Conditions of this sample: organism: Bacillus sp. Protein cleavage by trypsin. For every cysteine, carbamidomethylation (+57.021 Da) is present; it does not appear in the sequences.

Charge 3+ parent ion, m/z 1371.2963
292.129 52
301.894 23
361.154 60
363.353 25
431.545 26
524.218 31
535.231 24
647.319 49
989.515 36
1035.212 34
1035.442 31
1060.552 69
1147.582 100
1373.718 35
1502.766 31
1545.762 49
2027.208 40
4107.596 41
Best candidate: TMQYLYANGDQHVFMDTSSYEQLELSATQIEEELK
Estimated probability: 60%
Not ruled out: nothing close
Measured neutral mass: 4110.867 Da
Peak identities: 292.13: int. QY, 361.15: b3, 524.22: b4, 647.32: y5, 989.52: y8, 1060.55: y9, 1147.58: y10